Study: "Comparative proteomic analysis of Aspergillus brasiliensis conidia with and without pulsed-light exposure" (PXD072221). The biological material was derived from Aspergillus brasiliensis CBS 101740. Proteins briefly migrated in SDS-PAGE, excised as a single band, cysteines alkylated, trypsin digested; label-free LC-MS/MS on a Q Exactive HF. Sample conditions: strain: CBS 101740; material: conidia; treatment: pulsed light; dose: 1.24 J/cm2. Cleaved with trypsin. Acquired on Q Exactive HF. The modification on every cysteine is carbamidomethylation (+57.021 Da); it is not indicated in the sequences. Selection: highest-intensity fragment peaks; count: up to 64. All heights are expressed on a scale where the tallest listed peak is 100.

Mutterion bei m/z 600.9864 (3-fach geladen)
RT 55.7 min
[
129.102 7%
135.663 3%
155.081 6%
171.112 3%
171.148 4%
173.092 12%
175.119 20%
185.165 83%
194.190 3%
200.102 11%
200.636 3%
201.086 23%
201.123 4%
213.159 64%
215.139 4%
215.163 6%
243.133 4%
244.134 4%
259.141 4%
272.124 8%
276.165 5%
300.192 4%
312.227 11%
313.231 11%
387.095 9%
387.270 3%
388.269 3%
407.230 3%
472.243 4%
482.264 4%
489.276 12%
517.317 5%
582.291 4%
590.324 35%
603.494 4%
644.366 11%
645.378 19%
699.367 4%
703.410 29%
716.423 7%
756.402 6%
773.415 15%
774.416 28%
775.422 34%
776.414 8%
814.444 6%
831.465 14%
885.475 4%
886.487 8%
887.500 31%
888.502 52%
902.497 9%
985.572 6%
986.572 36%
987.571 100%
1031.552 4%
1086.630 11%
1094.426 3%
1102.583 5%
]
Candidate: AEAQSLVAEAQLTNVTR (prob. 0.99)
Mods: none
Chemical formula: C75H129N23O28
Theoretical neutral mass: 1799.9377 Da
Matched intensity: 25%
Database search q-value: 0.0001
Matched peaks: a2 (173.092) | y1 (175.119) | b2 (201.086) | y2-NH3 (259.141) | b3 (272.124) | y2 (276.165) | int(SLV) (300.192) | y7-H2O++ (407.230) | y4-NH3 (472.243) | y4 (489.276) | b6-H2O (582.291) | y5 (590.324) | b7 (699.367) | y6 (703.410) | y14-H2O++ (756.402) | y7-NH3 (814.444) | y7 (831.465) | y8-NH3 (885.475) | y8 (902.497) | y9 (1031.552) | y10 (1102.583)